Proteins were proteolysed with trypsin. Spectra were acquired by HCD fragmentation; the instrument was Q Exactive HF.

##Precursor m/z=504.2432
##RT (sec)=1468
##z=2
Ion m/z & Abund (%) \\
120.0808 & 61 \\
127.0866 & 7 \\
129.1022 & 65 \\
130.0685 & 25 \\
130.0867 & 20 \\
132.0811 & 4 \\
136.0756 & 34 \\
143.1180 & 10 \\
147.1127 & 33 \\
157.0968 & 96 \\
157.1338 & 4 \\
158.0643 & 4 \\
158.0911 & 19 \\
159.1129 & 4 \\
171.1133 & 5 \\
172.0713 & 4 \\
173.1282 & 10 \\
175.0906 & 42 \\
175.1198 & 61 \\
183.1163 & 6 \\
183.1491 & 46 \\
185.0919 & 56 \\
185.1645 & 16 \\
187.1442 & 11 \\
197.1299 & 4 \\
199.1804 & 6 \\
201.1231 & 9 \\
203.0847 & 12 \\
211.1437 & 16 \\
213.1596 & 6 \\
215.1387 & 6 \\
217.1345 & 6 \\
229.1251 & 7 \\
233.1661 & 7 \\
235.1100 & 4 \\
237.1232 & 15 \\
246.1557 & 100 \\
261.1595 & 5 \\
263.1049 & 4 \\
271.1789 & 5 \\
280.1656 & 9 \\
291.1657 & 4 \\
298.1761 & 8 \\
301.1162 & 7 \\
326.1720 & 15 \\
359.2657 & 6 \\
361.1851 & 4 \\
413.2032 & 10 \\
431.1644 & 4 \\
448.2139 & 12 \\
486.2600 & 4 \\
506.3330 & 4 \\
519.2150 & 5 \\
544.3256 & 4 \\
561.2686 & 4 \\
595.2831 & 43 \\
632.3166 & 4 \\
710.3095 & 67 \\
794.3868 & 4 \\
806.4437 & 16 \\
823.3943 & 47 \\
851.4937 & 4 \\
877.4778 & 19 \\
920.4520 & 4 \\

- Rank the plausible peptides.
  SPLDFSDAR (0.99)

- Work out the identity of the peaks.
  immonium F: 120.08
a(2): 157.10
y(1)-NH3: 158.09
y(1): 175.12
internal-PL-CO: 183.15
b(2): 185.09
internal-PL: 211.14
internal-FS: 235.11
y(2): 246.16
internal-DF: 263.10
b(3)-H2O: 280.17
b(3): 298.18
internal-PLD: 326.17
y(3): 361.19
b(4): 413.20
y(4): 448.21
y(5): 595.28
y(6): 710.31
y(7): 823.39
y(8): 920.45

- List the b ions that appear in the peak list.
  b2, b3 and b4.

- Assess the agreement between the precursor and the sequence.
  Since the calculated m/z is 504.2433, the error works out to -0.1 ppm.

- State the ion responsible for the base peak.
  That peak, m/z 246.1557, is y(2): the last 2 residues (AR), charge 1+.